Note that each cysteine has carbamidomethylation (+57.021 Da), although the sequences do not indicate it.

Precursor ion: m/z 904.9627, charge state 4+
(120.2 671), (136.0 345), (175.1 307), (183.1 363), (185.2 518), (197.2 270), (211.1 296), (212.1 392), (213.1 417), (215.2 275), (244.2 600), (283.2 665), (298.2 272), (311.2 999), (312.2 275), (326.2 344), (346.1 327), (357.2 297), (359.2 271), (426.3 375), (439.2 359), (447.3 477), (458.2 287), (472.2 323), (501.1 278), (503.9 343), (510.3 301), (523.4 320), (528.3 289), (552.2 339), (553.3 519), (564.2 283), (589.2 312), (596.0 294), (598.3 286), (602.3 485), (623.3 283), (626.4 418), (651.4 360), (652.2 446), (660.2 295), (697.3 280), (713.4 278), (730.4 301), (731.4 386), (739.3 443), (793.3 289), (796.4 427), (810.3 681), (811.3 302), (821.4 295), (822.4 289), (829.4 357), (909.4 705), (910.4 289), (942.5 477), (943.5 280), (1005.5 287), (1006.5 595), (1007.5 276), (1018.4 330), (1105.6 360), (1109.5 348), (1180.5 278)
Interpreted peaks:
  120.2 Imm-F
  175.1 y(1)
  447.3 b(8)^2
  503.9 b(9)^2
  553.3 b(10)^2
  564.2 b(5)-18
  626.4 y(12)^2
  652.2 y(5)
  739.3 y(6)
  793.3 y(7)-17 or b(14)^2
  796.4 b(7)
  810.3 y(7)
  811.3 y(7) M+1
  909.4 y(8)
  1005.5 y(9)-17
  1006.5 b(9)
  1007.5 b(9) M+1
  1105.6 b(10)
  1109.5 y(10)
  1180.5 y(11)
Sequence: DNRPVTLPIVFADM(+15.99)PDLAQQQAASIVASWFGSR
P(correct): 90%
Not ruled out: none
Chemical formula: C161H250N44O49S; Error: +2.0 ppm; Explained intensity: 35%; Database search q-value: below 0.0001; Residues whose order the peaks leave open: D1-L7, F11-Q21, S24-I25, W29-S32

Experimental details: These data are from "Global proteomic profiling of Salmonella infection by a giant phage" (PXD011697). Species of origin: Salmonella phage SPN3US. The sample: material: cells; medium: M9CA medium with glucose. Proteins were digested with trypsin. The mass spectrometer was Orbitrap Fusion Lumos. Fragment masses are of low resolution, good to about 0.5 m/z.